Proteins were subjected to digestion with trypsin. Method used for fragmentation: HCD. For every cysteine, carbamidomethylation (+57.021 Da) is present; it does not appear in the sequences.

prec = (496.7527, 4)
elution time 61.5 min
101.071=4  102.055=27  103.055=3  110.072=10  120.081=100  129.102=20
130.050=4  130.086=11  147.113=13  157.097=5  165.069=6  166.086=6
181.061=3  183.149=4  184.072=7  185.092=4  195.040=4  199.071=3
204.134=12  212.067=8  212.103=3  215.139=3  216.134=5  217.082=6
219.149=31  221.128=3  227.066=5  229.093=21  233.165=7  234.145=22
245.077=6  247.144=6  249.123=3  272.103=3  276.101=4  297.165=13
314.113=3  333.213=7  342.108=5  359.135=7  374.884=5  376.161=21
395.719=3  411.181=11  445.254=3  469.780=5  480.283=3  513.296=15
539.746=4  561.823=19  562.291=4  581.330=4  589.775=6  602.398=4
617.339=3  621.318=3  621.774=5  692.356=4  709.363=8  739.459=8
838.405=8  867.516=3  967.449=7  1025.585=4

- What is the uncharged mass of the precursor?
  Neutral mass: 1982.982 Da; formula: (m/z − 1.00728) × 4.

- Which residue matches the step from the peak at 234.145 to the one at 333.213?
  Gap: 99.068 | Match: valine (V) | Residue mass: 99.068

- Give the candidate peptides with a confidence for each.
  NNFLEDEPSAQHRLVSK [0.99]

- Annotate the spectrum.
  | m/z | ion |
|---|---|
| 101.071 | Imm-Q |
| 102.055 | Imm-E |
| 110.072 | Imm-H |
| 120.081 | Imm-F |
| 129.102 | y1-H2O |
| 130.086 | y1-NH3 |
| 147.113 | y1 |
| 157.097 | internal-PS-CO |
| 185.092 | internal-PS |
| 212.067 | b2-NH3 |
| 215.139 | y4-NH3^2 |
| 216.134 | y2-H2O |
| 217.082 | internal-ED-CO |
| 227.066 | internal-ED-H2O |
| 229.093 | b2 |
| 234.145 | y2 |
| 245.077 | internal-ED |
| 333.213 | y3 |
| 359.135 | b3-NH3 |
| 374.884 | y10^3 |
| 376.161 | b3 |
| 469.780 | y8^2 |
| 513.296 | y9^2 |
| 561.823 | y10^2 |
| 602.398 | y5 |
| 617.339 | y11-H2O^2 |
| 739.459 | y6 |
| 867.516 | y7 |
| 1025.585 | y9 |
Apparently also in the isolation window: CLHPLASETFVSK/3 at m/z 496.92, with b3 411.181, y4 480.283, y5 581.330, b5 621.318, b6 692.356